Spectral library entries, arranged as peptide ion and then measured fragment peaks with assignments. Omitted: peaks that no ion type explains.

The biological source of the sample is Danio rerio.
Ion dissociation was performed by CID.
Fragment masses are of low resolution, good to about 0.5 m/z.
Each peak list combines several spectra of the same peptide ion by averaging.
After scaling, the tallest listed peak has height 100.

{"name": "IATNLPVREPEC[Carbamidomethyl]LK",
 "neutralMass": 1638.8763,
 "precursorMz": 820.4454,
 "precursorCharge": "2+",
 "ions": [[400.20, 17, "b4+"], [420.20, 28, "y3+"], [496.40, 17, "b5-NH3+"], [513.40, 22, "b5+"], [564.40, 17, "y9++"], [646.40, 86, "y5+"], [647.40, 21, "y5+ iso1"], [709.40, 17, "b7+"], [728.40, 47, "y12++"], [747.60, 17, "b13++"], [764.00, 16, "y13++"], [811.40, 23, "parent-H2O++"], [865.60, 26, "b8+"], [931.60, 25, "y7+"], [966.60, 19, "a9+"], [994.60, 93, "b9+"], [995.60, 29, "b9+ iso1"], [1110.60, 32, "y9-NH3+"], [1127.60, 100, "y9+"], [1128.60, 59, "y9+ iso1"], [1220.80, 24, "b11+"]]}
Posterior probability: 0.99

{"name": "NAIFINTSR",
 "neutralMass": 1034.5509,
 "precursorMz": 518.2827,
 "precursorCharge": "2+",
 "ions": [[262.00, 4, "y2+"], [299.20, 45, "b3+"], [363.20, 3, "y3+"], [429.20, 3, "b4-NH3+"], [446.20, 13, "b4+"], [447.20, 4, "b4+ iso1"], [477.20, 16, "y4+"], [478.20, 4, "y4+ iso1"], [509.20, 27, "parent-H2O++"], [559.40, 7, "b5+"], [560.40, 4, "b5+ iso1"], [572.40, 2, "y5-H2O+"], [590.40, 25, "y5+"], [591.40, 8, "y5+ iso1"], [673.40, 2, "b6+"], [719.40, 5, "y6-H2O+"], [737.40, 100, "y6+"], [738.40, 40, "y6+ iso1"], [774.40, 3, "b7+"], [850.40, 23, "y7+"], [851.40, 12, "y7+ iso1"]]}
Posterior probability: 0.99